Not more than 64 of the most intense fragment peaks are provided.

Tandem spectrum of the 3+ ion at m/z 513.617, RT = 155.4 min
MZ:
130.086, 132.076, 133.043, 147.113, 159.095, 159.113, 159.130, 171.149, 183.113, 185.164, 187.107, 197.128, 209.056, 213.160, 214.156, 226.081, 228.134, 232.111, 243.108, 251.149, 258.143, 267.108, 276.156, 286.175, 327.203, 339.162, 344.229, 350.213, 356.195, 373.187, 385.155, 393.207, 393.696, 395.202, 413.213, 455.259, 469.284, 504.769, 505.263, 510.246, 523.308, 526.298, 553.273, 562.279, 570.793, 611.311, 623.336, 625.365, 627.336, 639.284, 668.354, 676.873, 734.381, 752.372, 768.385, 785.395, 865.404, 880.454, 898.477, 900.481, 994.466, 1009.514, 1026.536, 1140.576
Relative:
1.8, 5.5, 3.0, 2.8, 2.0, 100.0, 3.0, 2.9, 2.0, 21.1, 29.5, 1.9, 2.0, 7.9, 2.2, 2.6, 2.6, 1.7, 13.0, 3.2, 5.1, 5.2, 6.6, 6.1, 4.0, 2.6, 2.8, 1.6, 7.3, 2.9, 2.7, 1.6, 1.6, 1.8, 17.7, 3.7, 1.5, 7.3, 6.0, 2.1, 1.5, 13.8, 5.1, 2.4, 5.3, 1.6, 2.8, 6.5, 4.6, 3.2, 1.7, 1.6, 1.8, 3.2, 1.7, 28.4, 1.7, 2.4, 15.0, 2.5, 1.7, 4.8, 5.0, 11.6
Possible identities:
* SVVLNQLC[Carbamidomethyl]VLHEK	99%
Modifications: carbamidomethylation on C8
Formula: C67H115N19O20S
Share of listed intensity explained: 85%
Protein match: Albumin (ALB, P02768)
Residues: 478-490
Species: Homo sapiens
Precursor neutral mass: 1537.829 Da
Labelled peaks:
| m/z | ion |
|---|---|
| 130.09 | y1-NH3 |
| 133.04 | immonium C(cam) |
| 147.11 | y1 |
| 159.11 | a2 |
| 185.16 | int(VL-CO) |
| 187.11 | b2 |
| 213.16 | int(VL) |
| 228.13 | int(LN) |
| 243.11 | int(NQ) |
| 251.15 | int(LH) |
| 258.14 | y2-H2O |
| 267.11 | int(HE) |
| 276.16 | y2 |
| 286.18 | b3 |
| 327.20 | int(VLN) |
| 356.20 | int(LNQ) |
| 373.19 | int(LC[Carbamidomethyl]V) |
| 393.21 | y6++ |
| 395.20 | y3-H2O |
| 413.21 | y3 |
| 455.26 | int(VLNQ) |
| 504.77 | y8-H2O++ |
| 505.26 | y8-NH3++ |
| 510.25 | int(C[Carbamidomethyl]VLH) |
| 526.30 | y4 |
| 562.28 | y9-NH3++ |
| 570.79 | y9++ |
| 623.34 | b11-H2O++ |
| 625.37 | y5 |
| 627.34 | y10++ |
| 668.35 | y11-NH3++ |
| 676.87 | y11++ |
| 785.40 | y6 |
| 898.48 | y7 |
| 1009.51 | y8-NH3 |
| 1026.54 | y8 |
| 1140.58 | y9 |

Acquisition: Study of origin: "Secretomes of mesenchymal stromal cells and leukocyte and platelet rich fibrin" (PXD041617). Derived from Homo sapiens. The enzyme used for digestion was trypsin. For these measurements the instrument was LTQ Orbitrap Elite and fragmentation was done by HCD.